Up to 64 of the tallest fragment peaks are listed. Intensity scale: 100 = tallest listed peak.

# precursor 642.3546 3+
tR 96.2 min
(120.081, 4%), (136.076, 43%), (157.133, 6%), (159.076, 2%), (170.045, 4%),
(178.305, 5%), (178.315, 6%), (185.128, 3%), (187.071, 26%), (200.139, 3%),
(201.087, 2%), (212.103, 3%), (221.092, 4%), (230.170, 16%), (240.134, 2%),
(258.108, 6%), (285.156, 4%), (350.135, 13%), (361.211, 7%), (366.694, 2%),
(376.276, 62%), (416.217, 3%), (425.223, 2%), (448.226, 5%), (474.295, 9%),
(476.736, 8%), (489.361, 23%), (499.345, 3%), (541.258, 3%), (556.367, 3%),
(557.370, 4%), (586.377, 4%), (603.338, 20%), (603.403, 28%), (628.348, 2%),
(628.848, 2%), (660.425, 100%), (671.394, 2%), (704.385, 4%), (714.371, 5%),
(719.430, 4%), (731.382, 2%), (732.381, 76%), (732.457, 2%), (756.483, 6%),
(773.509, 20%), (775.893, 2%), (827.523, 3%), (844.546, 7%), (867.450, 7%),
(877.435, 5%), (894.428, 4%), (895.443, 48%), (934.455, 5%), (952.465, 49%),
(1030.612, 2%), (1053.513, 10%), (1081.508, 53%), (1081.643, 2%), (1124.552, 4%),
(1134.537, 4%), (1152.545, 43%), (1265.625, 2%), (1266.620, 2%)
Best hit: (tmt)-MLEEYGEALGNLK(tmt)
Certainty: high, 99%
Mods: a TMT 6/10/11-plex tag on the N-terminus and a TMT 6/10/11-plex tag on K13 | Elemental formula: C80[13C]8H143N17[15N]2O26S | Calculated mass: 1924.0381 Da | Explained intensity: 90% | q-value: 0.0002 | Neutral mass: 1924.042 Da | Stretches of unproven order: none
Ion assignments: y1 at 376.276, y2 at 489.361, y3 at 603.403, y4 at 660.425, y5 at 773.509, y6 at 844.546, y8 at 1030.612, b1 at 361.211, b2 at 474.295, b3 at 603.338, b4 at 732.381, b5 at 895.443, b6 at 952.465, b7 at 1081.508, b8 at 1152.545, b9 at 1265.625, y3-NH3 at 586.377, y5-NH3 at 756.483, y6-NH3 at 827.523, b4-H2O at 714.371, b5-H2O at 877.435, b6-H2O at 934.455, b8-H2O at 1134.537, a4 at 704.385, a5 at 867.450, a7 at 1053.513, a8 at 1124.552, internal AL-CO at 157.133, internal GE-CO at 159.076, internal AL at 185.128, internal GE at 187.071, internal EA at 201.087, internal YG at 221.092, internal GEA at 258.108, internal LGN at 285.156, internal EYG at 350.135, imm Y at 136.076, intact tag at 230.170, b9 iso1 at 1266.620

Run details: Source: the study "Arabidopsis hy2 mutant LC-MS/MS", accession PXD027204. Sample from Arabidopsis thaliana. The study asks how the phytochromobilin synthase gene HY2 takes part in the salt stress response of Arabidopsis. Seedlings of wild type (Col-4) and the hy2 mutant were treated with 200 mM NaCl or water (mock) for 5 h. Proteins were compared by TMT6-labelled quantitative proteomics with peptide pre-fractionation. Experimental condition: strain: Col-4; material: seedlings; genotype: wild type; medium: half-strength Murashige and Skoog, 1% sucrose, agar; fraction: 5. Proteins were proteolysed with trypsin. The fragmentation method was HCD, and the measurements were made on Orbitrap Fusion Lumos.